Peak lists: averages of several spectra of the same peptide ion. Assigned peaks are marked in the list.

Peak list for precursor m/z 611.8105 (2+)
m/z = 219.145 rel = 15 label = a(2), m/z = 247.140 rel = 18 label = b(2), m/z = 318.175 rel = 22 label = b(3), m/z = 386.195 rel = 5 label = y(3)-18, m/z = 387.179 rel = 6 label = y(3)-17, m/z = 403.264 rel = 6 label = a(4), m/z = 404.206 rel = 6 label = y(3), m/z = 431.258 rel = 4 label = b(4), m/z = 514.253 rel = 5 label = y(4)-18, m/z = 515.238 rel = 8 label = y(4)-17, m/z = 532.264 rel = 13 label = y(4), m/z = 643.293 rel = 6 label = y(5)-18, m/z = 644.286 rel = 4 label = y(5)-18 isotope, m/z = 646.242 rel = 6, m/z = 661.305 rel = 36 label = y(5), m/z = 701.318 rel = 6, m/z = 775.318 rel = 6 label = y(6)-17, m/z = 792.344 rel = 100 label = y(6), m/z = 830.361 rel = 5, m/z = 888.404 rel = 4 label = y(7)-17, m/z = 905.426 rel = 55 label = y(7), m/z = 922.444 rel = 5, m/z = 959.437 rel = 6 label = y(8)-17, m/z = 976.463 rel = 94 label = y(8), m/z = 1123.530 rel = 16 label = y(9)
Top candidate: VFAIMEQQEK (almost certain)
Mods: none | Calculated monoisotopic mass: 1221.6064 Da | Share of listed intensity explained: 95% | Order not fixed by the main ion series: Q8-K10

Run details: Sample: Zea mays. Spectra were acquired by CID fragmentation.